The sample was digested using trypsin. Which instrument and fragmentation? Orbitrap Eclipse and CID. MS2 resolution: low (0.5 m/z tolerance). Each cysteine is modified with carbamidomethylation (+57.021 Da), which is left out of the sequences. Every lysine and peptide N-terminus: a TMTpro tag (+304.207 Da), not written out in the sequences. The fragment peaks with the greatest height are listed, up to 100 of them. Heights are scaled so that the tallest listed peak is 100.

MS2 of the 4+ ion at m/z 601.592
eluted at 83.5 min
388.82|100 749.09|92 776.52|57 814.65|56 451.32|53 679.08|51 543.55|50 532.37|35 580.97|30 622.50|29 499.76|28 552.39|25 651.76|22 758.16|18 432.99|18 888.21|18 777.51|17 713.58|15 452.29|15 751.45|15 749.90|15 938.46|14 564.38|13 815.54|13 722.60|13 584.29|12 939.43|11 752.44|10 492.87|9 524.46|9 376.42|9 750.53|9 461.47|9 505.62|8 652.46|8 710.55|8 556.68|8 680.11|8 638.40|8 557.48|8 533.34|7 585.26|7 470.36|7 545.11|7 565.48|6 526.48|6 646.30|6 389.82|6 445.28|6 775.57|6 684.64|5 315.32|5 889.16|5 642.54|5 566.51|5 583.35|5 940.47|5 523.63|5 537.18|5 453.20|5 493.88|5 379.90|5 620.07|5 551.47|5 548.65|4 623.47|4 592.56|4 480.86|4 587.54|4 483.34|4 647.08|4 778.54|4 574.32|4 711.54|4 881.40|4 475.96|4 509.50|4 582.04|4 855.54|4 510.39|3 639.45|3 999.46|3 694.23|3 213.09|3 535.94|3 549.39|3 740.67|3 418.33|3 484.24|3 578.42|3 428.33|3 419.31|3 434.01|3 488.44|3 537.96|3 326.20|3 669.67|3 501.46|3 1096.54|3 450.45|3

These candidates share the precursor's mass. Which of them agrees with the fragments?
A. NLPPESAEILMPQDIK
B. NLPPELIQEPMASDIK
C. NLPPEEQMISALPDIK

Choose C, NLPPEEQMISALPDIK.

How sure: 0.99
Explained peaks:
* 451.32 = y1+
* 564.38 = y2+
* 776.52 = y4+
* 388.82 = y4++
* 524.46 = y7++
* 580.97 = y8++
* 710.55 = y10++
* 888.21 = y13++
* 532.37 = b2+
* 855.54 = b5+
* 492.87 = b6++
* 622.50 = b8++
* 679.08 = b9++
* 722.60 = b10++
* 758.16 = b11++
* 814.65 = b12++
* 713.58 = b10-H2O++
* 749.09 = b11-H2O++
* 452.29 = y1+ isotope
* 533.34 = b2+ isotope
* 565.48 = y2+ isotope
* 777.51 = y4+ isotope